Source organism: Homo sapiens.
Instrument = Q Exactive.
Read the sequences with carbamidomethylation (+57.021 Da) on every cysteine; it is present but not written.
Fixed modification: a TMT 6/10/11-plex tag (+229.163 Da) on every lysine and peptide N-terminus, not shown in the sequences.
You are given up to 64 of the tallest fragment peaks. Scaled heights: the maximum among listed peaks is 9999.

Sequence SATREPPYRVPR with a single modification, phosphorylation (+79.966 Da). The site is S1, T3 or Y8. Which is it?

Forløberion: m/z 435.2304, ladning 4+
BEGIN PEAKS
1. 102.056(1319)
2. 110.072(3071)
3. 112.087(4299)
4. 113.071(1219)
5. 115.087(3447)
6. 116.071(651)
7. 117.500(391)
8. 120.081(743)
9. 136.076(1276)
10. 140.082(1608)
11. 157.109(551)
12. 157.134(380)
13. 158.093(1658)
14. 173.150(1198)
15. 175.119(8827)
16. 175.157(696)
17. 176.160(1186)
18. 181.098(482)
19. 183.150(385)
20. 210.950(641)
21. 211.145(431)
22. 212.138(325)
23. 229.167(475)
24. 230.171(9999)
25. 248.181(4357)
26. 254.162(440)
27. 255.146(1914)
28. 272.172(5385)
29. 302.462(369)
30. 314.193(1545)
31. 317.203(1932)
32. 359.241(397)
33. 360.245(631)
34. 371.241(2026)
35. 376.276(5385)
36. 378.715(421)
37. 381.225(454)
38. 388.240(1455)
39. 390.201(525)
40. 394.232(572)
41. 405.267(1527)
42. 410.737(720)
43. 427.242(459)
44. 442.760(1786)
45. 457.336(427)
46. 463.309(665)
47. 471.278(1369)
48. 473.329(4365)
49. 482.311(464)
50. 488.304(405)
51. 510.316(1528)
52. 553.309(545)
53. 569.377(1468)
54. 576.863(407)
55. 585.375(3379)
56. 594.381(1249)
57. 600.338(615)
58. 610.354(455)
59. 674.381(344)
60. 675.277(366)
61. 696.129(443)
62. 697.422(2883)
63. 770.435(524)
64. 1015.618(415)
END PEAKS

The peptide is SAT(+79.97)REPPYRVPR; the site is T3. The ion evidence from b1 at 317.203 and b2 at 388.240 matches a modified T3 and not a modification on S1. The assignment to T3 agrees with y6 2+ at 394.232 and y7 2+ at 442.760, while the assignment to Y8 does not.

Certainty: 98%
Annotation: 175.12 is y1 | 272.17 is y2 | 371.24 is y3 | 394.23 is y6 2+ | 442.76 is y7 2+ | 317.20 is b1 | 388.24 is b2 | 157.11 is y1-H2O | 158.09 is y1-NH3 | 254.16 is y2-H2O | 255.15 is y2-NH3 | 510.32 is y4-NH3 | 770.44 is y6-NH3 | 471.28 is b3-H3PO4 | 314.19 is b4-H3PO4 2+ | 378.72 is b5-H3PO4 2+ | 427.24 is b6-H3PO4 2+ | 360.25 is a2 | 410.74 is parent-H3PO4 4+ | 102.06 is imm(E) | 112.09 is imm(R-NH3) | 136.08 is imm(Y) | 230.17 is cleaved tag